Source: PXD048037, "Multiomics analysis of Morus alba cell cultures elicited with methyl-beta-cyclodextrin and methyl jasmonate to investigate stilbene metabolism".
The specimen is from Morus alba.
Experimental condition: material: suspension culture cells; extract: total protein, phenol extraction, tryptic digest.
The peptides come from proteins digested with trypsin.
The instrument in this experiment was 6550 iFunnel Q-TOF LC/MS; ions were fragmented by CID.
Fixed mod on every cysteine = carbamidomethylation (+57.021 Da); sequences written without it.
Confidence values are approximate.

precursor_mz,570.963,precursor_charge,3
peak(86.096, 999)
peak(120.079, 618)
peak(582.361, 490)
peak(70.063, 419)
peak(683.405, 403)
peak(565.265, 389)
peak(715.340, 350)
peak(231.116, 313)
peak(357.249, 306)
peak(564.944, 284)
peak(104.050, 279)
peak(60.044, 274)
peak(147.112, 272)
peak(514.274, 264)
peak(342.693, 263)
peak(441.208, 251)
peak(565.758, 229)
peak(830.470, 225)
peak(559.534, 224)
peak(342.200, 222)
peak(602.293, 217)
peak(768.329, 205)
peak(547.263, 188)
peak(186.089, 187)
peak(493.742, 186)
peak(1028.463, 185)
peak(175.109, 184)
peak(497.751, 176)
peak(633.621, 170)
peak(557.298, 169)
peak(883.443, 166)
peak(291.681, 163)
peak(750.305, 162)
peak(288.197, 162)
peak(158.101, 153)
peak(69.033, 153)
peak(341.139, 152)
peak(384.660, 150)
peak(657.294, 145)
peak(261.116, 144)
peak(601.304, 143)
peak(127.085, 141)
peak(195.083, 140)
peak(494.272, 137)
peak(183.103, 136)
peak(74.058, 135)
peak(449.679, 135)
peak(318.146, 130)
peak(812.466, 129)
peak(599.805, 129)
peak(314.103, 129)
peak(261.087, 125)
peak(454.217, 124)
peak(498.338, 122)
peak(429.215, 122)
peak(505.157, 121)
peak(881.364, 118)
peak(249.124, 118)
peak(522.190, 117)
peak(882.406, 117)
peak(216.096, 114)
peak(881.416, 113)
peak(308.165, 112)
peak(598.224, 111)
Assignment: LGHGNSSDLFTPQPIK, probability 0.90
Formula: C76H119N21O24
Monoisotopic mass: 1709.8737 Da
Matched intensity: 48%
Bond coverage: 7 of 15
Observed mass: 1709.867 Da
Order not shown by the fragments: L1-G4, N5-D8, P12-Q13, P14-I15
Fragment assignments: imm S (60.044), imm P (70.063), imm L/I (86.096), imm F (120.079), y1 (147.112), b4^2 (183.103), b5-18^2 (231.116), FT internal (249.124), y5^2 (291.681), b7-18^2 (318.146), y3 (357.249), b8^2 (384.660), b9^2 (441.208), b11^2 (565.265), y5 (582.361), y6 (683.405), b8-18 (750.305), b8 (768.329), y7-18 (812.466), y7 (830.470), b9 (881.416), b10 (1028.463)